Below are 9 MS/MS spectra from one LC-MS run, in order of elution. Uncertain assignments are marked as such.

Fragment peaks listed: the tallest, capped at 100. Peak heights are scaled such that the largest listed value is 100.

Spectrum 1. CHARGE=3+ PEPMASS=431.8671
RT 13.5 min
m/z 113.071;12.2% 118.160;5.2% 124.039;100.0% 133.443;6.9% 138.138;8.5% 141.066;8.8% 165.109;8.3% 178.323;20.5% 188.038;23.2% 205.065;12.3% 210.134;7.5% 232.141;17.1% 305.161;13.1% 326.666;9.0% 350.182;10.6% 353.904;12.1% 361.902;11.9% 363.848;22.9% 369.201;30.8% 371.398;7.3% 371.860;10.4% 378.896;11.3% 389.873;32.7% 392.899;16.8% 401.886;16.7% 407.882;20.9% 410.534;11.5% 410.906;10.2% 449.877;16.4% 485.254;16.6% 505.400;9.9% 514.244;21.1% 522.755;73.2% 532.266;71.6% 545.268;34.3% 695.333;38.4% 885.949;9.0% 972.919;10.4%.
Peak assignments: none
Potential peptides: none found

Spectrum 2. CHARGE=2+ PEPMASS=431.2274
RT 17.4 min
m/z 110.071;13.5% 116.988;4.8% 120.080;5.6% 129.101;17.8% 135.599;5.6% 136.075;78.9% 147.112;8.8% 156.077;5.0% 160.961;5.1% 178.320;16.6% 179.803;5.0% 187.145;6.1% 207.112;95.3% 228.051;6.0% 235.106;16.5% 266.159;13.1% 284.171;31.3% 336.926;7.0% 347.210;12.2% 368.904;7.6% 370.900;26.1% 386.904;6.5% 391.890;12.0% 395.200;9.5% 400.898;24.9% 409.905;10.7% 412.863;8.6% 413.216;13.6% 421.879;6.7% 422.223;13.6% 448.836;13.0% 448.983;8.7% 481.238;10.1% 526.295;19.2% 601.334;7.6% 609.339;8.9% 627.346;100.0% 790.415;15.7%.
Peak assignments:
ion	m/z
y1	147.112
y2	284.171
y3	413.216
y4	526.295
y5	627.346
y6	790.415
b2	235.106
y1-H2O	129.101
y2-H2O	266.159
y3-H2O	395.200
y5-H2O	609.339
a2	207.112
parent-H2O++	422.223
internal-TLEH	481.238
imm. H	110.071
imm. Y	136.075
Potential peptides:
- AYTLEHK: very strong, 98%
Precursor mass error: +1.2 ppm; Intensity explained: 69%; Cleavages seen: 6 of 6

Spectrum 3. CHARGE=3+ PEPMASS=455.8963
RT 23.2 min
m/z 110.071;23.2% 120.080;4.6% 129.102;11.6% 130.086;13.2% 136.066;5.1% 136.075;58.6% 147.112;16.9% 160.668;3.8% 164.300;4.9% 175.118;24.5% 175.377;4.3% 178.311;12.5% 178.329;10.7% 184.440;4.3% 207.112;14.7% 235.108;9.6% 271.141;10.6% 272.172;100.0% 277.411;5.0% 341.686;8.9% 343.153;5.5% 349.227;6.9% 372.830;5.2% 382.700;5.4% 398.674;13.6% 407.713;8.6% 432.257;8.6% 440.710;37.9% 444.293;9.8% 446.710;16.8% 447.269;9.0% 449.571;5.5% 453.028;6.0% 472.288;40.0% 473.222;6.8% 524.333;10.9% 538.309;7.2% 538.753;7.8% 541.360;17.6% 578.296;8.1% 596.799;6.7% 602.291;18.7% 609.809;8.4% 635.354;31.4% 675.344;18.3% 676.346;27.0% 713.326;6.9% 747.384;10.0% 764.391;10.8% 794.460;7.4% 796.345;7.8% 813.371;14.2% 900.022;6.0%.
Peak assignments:
ion	m/z
y1	175.118
y2	272.172
y5	602.291
b4	472.288
b5	635.354
b6	764.391
b6++	382.700
y6-H2O	713.326
b9-H2O++	538.753
a4	444.293
imm. Y	136.075
Potential peptides:
- TRTLYETNDPR: moderate, 80%

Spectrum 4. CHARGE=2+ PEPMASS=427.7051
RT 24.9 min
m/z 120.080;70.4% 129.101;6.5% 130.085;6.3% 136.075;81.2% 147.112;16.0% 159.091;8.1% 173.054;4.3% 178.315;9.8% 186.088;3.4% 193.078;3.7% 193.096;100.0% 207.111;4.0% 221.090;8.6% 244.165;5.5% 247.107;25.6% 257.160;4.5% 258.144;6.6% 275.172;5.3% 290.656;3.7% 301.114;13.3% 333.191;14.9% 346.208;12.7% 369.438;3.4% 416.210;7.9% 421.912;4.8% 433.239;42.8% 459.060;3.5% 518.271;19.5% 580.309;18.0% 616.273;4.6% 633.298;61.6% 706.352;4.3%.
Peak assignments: none
Potential peptides: none found

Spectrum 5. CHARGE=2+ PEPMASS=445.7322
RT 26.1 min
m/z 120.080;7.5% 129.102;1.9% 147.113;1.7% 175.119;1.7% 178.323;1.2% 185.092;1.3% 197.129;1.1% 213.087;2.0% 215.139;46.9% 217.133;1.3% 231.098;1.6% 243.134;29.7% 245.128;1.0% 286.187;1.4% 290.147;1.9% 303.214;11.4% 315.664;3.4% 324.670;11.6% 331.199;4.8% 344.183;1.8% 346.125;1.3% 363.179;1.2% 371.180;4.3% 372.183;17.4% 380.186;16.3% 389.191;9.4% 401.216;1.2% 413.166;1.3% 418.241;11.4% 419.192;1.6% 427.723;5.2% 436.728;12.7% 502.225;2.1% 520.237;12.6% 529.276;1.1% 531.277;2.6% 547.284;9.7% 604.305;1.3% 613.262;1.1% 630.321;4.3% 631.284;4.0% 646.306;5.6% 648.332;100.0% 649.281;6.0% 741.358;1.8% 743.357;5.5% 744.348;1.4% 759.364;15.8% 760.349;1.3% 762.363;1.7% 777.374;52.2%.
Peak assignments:
ion	m/z
y1	175.119
y2	290.147
y3	418.241
y4	547.284
y5	648.332
y5++	324.670
y6	777.374
y6++	389.191
b2	243.134
b3	344.183
y3-NH3	401.216
y4-H2O	529.276
y5-H2O	630.321
y5-H2O++	315.664
y6-H2O	759.364
y6-NH3	760.349
y6-H2O++	380.186
a2	215.139
parent-H2O++	436.728
internal-ET-H2O	213.087
internal-ET	231.098
Potential peptides:
- IETEKDR: strong, 90%
Precursor mass error: -0.7 ppm; Intensity explained: 75%; Cleavages seen: 6 of 6; Species: Rhodotorula toruloides
Apparently also in the isolation window: FPDAEPSK, charge 2, m/z 445.72; its peaks: y1 147.113, b2 245.128, y3 331.199, y5 531.277, y6 646.306, y7 743.357

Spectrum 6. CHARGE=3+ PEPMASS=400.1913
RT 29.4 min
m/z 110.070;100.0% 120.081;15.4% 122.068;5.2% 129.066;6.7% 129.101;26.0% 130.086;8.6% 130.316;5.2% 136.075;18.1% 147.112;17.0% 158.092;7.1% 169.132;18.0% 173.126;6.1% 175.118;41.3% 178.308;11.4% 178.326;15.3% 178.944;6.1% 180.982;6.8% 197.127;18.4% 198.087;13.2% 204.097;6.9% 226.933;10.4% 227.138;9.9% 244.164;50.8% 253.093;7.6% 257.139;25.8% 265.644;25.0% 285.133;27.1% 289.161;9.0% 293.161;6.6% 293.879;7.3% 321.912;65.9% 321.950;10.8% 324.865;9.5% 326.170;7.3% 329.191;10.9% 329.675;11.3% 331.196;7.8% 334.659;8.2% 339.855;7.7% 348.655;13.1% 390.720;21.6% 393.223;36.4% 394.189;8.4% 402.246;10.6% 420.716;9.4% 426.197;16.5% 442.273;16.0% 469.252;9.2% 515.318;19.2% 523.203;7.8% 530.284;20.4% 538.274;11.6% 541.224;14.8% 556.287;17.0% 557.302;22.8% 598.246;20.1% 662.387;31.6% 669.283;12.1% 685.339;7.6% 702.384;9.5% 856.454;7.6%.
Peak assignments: none
Potential peptides: not identified

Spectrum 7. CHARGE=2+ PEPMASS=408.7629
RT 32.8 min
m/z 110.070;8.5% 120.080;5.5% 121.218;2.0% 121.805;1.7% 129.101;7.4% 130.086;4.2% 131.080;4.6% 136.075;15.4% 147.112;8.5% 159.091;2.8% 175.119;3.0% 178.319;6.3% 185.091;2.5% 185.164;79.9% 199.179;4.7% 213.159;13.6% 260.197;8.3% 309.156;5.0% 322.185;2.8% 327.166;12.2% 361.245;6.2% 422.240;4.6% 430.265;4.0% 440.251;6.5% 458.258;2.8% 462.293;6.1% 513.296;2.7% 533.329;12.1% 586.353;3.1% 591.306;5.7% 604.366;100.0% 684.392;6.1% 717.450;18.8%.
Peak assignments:
ion	m/z
y1	147.112
y2	260.197
y3	361.245
y4	462.293
y5	533.329
y6	604.366
y7	717.450
b2	213.159
y1-H2O	129.101
y1-NH3	130.086
y6-H2O	586.353
a2	185.164
Potential peptides:
- VIAATTLK: very strong, 99%
Precursor mass error: -0.5 ppm; Intensity explained: 71%; Cleavages seen: 7 of 7

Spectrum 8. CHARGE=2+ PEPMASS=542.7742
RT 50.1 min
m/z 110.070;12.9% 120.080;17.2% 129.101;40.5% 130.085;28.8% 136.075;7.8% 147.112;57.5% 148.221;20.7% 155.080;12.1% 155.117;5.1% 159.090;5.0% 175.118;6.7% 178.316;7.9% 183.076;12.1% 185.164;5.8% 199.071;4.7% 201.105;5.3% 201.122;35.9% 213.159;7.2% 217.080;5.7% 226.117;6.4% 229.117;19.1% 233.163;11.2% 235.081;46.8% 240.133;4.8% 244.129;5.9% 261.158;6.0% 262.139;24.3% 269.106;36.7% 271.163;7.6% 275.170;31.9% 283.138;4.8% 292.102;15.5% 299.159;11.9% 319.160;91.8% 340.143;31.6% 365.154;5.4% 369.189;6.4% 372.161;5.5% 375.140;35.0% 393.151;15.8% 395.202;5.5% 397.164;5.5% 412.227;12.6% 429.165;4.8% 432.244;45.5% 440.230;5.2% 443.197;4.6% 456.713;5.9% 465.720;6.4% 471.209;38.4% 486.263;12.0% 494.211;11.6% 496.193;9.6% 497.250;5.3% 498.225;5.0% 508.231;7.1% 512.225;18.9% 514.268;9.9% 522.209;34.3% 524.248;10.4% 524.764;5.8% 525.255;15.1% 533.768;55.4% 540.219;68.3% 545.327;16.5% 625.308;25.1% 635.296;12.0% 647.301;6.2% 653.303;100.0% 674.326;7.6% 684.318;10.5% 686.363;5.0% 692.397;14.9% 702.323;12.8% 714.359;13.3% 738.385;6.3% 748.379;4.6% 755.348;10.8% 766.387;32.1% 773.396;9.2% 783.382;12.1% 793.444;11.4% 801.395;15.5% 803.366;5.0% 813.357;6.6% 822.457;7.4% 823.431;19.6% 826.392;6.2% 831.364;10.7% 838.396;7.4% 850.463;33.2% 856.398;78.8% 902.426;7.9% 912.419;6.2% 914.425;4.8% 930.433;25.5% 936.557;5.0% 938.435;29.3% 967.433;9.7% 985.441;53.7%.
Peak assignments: none
Potential peptides: unidentified

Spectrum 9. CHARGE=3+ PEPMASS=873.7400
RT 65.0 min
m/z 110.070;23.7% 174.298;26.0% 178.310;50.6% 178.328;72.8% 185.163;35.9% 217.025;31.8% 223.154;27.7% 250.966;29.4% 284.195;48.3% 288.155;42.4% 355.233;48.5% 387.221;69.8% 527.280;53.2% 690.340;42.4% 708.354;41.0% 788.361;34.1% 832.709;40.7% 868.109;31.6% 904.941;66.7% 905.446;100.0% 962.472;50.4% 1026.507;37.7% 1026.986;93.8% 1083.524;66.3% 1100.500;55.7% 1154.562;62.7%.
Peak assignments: none
Potential peptides: no reliable match

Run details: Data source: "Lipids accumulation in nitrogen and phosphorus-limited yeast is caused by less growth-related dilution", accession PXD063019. The study covers Yarrowia lipolytica and Rhodotorula toruloides. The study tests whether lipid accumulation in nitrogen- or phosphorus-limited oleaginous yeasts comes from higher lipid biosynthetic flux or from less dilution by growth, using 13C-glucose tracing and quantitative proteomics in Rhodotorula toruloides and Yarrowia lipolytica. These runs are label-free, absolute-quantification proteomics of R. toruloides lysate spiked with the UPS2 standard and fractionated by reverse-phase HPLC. The sample: strain: IFO0880; material: cells; method: label-free data-dependent acquisition, Orbitrap Fusion Lumos. Protein digestion was performed with trypsin. Method used for fragmentation: HCD.